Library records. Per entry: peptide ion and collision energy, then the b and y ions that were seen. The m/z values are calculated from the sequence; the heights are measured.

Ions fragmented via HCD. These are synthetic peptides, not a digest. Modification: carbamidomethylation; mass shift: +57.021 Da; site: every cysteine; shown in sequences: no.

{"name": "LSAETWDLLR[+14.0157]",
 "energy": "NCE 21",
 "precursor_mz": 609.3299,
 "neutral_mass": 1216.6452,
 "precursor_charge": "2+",
 "mass": [817.457, 716.409, 1017.536, 201.123, 946.499, 401.203, 509.272, 530.330, 1104.568, 502.251, 552.788, 189.135, 302.219, 415.303, 688.330, 272.160, 409.232, 803.357, 473.753, 916.441, 1029.525],
 "ab": [100.0, 80.0, 79.0, 54.0, 46.0, 45.0, 43.0, 42.0, 32.0, 24.0, 22.0, 18.0, 13.0, 13.0, 10.0, 8.0, 7.0, 7.0, 5.0, 5.0, 5.0],
 "annotation": ["y6", "y5", "y8", "b2", "y7", "b4", "y8²⁺", "y4", "y9", "b5", "y9²⁺", "y1", "y2", "y3", "b6", "b3", "y6²⁺", "b7", "y7²⁺", "b8", "b9"]}

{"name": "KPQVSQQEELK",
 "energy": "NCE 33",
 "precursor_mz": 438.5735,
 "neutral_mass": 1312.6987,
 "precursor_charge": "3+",
 "mass": [453.282, 354.214, 260.197, 147.113, 518.282, 226.155, 540.314, 646.341, 389.239, 668.373, 270.661, 177.610, 334.690, 774.399, 796.431, 861.431, 925.474, 1054.516],
 "ab": [100.0, 98.0, 75.0, 62.0, 58.0, 57.0, 41.0, 35.0, 25.0, 25.0, 9.0, 6.0, 6.0, 6.0, 4.0, 4.0, 2.0, 1.0],
 "annotation": ["b4", "b3", "y2", "y1", "y4", "b2", "b5", "y5", "y3", "b6", "b5²⁺", "b3²⁺", "b6²⁺", "y6", "b7", "y7", "b8", "b9"]}

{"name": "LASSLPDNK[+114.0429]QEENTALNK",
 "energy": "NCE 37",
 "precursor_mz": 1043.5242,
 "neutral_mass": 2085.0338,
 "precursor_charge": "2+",
 "mass": [185.128, 261.156, 1614.772, 374.240, 789.410, 918.453, 445.277, 807.890, 359.193, 272.160, 660.367, 546.325, 1046.511, 147.113, 1402.692],
 "ab": [100.0, 91.0, 45.0, 37.0, 28.0, 27.0, 25.0, 24.0, 23.0, 21.0, 21.0, 18.0, 17.0, 14.0, 12.0],
 "annotation": ["b2", "y2", "y13", "y3", "y7", "y8", "y4", "y13²⁺", "b4", "b3", "y6", "y5", "y9", "y1", "y11"]}

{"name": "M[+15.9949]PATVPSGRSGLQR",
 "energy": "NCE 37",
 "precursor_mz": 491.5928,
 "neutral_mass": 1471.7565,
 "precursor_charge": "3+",
 "mass": [479.265, 579.323, 614.841, 663.368, 175.119, 528.799, 560.315, 245.095, 430.738, 473.283, 957.522, 387.222, 316.133, 303.178, 860.470],
 "ab": [100.0, 59.0, 53.0, 40.0, 23.0, 23.0, 11.0, 9.0, 7.0, 5.0, 5.0, 4.0, 3.0, 2.0, 1.0],
 "annotation": ["y9²⁺", "y11²⁺", "y12²⁺", "y13²⁺", "y1", "y10²⁺", "y5", "b2", "y8²⁺", "y4", "y9", "y7²⁺", "b3", "y2", "y8"]}

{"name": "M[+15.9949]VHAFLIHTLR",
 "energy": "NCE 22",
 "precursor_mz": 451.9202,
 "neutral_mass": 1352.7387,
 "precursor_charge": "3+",
 "mass": [554.325, 526.310, 263.658, 389.251, 715.360, 485.795, 828.444, 483.255, 602.276, 247.111, 320.200, 384.170, 639.394, 899.546, 450.277, 288.203, 603.859, 175.119, 358.183, 376.742, 455.207, 752.478, 970.583, 533.779],
 "ab": [100.0, 65.0, 60.0, 53.0, 44.0, 23.0, 23.0, 20.0, 16.0, 13.0, 10.0, 10.0, 10.0, 9.0, 8.0, 7.0, 7.0, 5.0, 4.0, 4.0, 4.0, 4.0, 3.0, 2.0],
 "annotation": ["y9²⁺", "y4", "y4²⁺", "y3", "b6", "y8²⁺", "b7", "b8²⁺", "b5", "b2", "y5²⁺", "b3", "y5", "y7", "y7²⁺", "y2", "y10²⁺", "y1", "b6²⁺", "y6²⁺", "b4", "y6", "y8", "b9²⁺"]}

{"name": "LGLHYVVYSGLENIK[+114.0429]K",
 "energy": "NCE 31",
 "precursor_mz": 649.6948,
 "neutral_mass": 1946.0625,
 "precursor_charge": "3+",
 "mass": [745.420, 782.456, 616.378, 683.388, 389.251, 832.444, 1089.573, 915.526, 1002.558, 945.519, 147.113, 858.504, 502.335, 584.319, 429.756, 1032.551, 171.113, 421.256, 473.263, 1165.621, 583.314],
 "ab": [100.0, 98.0, 71.0, 61.0, 59.0, 54.0, 50.0, 47.0, 47.0, 46.0, 36.0, 25.0, 23.0, 23.0, 15.0, 10.0, 9.0, 9.0, 9.0, 9.0, 8.0],
 "annotation": ["y5", "b7", "y4", "b6", "y2", "y13²⁺", "b10", "y7", "y8", "b8", "y1", "y6", "y3", "b5", "y6²⁺", "b9", "b2", "b4", "b8²⁺", "y9", "y9²⁺"]}

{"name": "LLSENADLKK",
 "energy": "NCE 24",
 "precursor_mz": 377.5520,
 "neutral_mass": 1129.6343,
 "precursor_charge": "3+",
 "mass": [452.740, 688.399, 509.282, 227.175, 904.473, 388.292, 574.356, 817.441, 503.319, 147.113, 344.703, 409.224, 275.208, 194.650, 287.682],
 "ab": [100.0, 43.0, 34.0, 15.0, 12.0, 11.0, 11.0, 11.0, 9.0, 8.0, 6.0, 6.0, 5.0, 4.0, 1.0],
 "annotation": ["y8²⁺", "y6", "y9²⁺", "b2", "y8", "y3", "y5", "y7", "y4", "y1", "y6²⁺", "y7²⁺", "y2", "y3²⁺", "y5²⁺"]}

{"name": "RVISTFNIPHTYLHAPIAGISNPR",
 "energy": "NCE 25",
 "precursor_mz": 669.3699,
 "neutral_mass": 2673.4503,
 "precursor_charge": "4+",
 "mass": [462.767, 875.973, 714.389, 584.318, 643.352, 654.363, 872.468, 924.526, 560.639, 678.042, 840.454, 715.383, 498.285, 581.981, 771.925, 818.452, 931.536, 473.247, 616.669, 827.473, 697.050],
 "ab": [100.0, 63.1, 47.4, 42.1, 36.8, 31.6, 31.6, 31.6, 26.3, 26.3, 26.3, 21.1, 15.8, 15.8, 15.8, 15.8, 15.8, 10.5, 10.5, 10.5, 5.3],
 "annotation": ["y9²⁺", "b15²⁺", "y7", "b15³⁺", "y6", "b17³⁺", "y16²⁺", "y9", "b14³⁺", "b18³⁺", "b14²⁺", "b12²⁺", "y10²⁺", "y16³⁺", "b13²⁺", "b7", "b8", "y4", "b16³⁺", "y8", "b19³⁺"]}

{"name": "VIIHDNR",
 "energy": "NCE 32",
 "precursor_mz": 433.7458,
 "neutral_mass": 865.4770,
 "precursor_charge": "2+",
 "mass": [654.332, 271.128, 541.248, 289.162, 327.670, 213.160, 175.119, 404.189, 384.212, 767.416],
 "ab": [100.0, 78.0, 69.0, 67.0, 37.0, 36.0, 34.0, 24.0, 13.0, 11.0],
 "annotation": ["y5", "y4²⁺", "y4", "y2", "y5²⁺", "b2", "y1", "y3", "y6²⁺", "y6"]}